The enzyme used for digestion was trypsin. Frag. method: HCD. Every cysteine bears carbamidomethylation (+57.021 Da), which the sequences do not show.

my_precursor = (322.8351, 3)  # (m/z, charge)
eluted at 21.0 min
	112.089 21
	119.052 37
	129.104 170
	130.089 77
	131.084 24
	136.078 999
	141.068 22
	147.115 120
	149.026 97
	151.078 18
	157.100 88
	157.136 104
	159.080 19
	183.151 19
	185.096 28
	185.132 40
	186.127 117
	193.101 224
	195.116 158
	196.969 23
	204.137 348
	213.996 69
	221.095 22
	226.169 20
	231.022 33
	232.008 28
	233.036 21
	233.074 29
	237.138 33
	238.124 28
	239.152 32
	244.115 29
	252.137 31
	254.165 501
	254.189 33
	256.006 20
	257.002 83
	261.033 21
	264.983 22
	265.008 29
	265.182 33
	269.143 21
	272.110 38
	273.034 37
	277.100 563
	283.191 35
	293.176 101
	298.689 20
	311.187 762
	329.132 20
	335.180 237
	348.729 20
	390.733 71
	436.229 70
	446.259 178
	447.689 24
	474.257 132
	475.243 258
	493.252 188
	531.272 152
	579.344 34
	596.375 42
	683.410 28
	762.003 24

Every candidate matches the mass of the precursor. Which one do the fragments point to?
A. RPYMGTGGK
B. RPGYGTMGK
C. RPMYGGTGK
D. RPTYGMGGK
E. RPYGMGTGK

Candidate B: RPGYGTMGK. b and y ions matched to peaks: 4 for A, 8 for B, 3 for C, 4 for D and 4 for E.

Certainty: 0.99
Fragment matches:
- imm(Y), 136.078
- b3, 311.187
- b2, 254.165
- y2, 204.137
- y5-18, 475.243
- y3, 335.180
- internal GY-28, 193.101
- y5, 493.252
- a4, 446.259
- y1-18, 129.104
- b5, 531.272
- b4, 474.257
- y1, 147.115
- y2-18, 186.127
- b3-18, 293.176
- y1-17, 130.089
- y4, 436.229
- a3, 283.191
- b2-17, 237.138
- y5-18^2, 238.124
- internal GT-28, 131.084
- internal GT-18, 141.068
- internal GY, 221.095
- imm(R-17), 112.089
- a2, 226.169
- internal GT, 159.080